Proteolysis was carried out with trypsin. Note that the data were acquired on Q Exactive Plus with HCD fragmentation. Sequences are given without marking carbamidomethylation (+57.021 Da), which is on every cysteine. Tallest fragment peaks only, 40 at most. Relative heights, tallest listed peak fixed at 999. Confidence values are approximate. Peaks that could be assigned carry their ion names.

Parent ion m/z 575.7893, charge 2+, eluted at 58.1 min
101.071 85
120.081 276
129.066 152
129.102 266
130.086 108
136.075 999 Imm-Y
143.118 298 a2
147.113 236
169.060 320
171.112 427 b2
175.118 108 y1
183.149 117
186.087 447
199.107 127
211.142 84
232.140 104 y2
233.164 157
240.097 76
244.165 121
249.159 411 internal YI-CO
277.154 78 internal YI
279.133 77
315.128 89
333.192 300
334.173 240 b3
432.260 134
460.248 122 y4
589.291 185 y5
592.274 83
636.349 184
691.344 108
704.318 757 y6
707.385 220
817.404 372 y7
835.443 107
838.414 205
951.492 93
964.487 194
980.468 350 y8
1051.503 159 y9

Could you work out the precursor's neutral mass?
In daltons, 1149.564, from (m/z − 1.00728) × 2.

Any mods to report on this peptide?
Negative.

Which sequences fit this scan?
1) VAYIDEVEGR | 99%

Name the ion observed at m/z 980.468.
Assignment for m/z 980.468: y8, i.e. the last 8 residues (YIDEVEGR), charge 1+.

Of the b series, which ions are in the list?
b2 and b3.